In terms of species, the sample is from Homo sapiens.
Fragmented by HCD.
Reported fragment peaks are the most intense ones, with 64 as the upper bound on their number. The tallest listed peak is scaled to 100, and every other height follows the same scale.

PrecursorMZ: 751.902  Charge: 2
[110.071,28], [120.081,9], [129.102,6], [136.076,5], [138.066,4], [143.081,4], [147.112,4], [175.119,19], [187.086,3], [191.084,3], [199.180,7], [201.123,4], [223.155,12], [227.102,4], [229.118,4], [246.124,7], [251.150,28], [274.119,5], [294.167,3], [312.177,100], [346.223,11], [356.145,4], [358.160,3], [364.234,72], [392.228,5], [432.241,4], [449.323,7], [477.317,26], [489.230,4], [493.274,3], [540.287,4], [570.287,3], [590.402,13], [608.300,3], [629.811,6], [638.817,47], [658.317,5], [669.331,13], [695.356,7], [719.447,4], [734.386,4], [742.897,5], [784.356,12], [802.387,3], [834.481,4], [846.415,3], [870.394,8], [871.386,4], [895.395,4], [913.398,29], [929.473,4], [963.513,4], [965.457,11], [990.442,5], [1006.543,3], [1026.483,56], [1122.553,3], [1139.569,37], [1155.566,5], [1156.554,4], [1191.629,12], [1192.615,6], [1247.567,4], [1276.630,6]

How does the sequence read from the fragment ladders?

The precursor's neutral mass is 1501.789 Da, given m/z 751.902 and charge 2+.

y series, C-terminal residue first, counted from water plus a proton (19.018):
y1 175.119: +156.101 = R
y2 312.177: +137.058 = H
y4 540.287: +228.110 = tentatively D + L/I, or E + V, or M + P, order unknown
y5 669.331: +129.044 = E
y6 784.356: +115.025 = D
y7 913.398: +129.042 = E
y8 1026.483: +113.085 = L/I
y9 1139.569: +113.086 = L/I
y10 1276.630: +137.061 = H
End of the y ladder to MH+: 226.17 = perhaps L/I + L/I

b series, N-terminal end first, starting from the mass of a proton (1.007):
b? 364.234: +363.227 = residues not identified by this step
b? 477.317: +113.083 = L/I
b? 590.402: +113.085 = L/I
b? 719.447: +129.045 = E
b? 963.513: +244.066 = tentatively D + E, order unknown
b? 1191.629: +228.116 = tentatively D + L/I, or E + V, order unknown
Mass difference, last b ion to MH+ minus H2O: 293.16 = tentatively H + R, order unknown

Result: {226.17}HLLEDE{228.116}HR, incomplete where a mass is shown. Mass does not tell L from I, so L stands for either.

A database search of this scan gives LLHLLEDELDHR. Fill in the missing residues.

226.17: LL, 226.168 by calculation
228.116: LD, 228.111 by calculation
Total: 1501.789 Da calculated, 1501.789 Da from the precursor.

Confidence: 99%
Ion assignments:
m/z 110.07: Imm-H
m/z 175.12: y1+
m/z 199.18: a2+
m/z 201.12: internal LD-CO
m/z 223.16: internal LH-CO
m/z 229.12: internal LD
m/z 251.15: internal LH
m/z 294.17: y2-H2O+
m/z 312.18: y2+
m/z 346.22: b3-H2O+
m/z 358.16: internal LED
m/z 364.23: b3+
m/z 449.32: a4+
m/z 477.32: b4+
m/z 493.27: internal HLLE
m/z 540.29: y4+
m/z 570.29: y9++
m/z 590.40: b5+
m/z 629.81: y10-H2O++
m/z 638.82: y10++
m/z 669.33: y5+
m/z 695.36: y11++
m/z 719.45: b6+
m/z 742.90: precursor-H2O++
m/z 784.36: y6+
m/z 895.40: y7-H2O+
m/z 913.40: y7+
m/z 963.51: b8+
m/z 1026.48: y8+
m/z 1139.57: y9+
m/z 1191.63: b10+
m/z 1276.63: y10+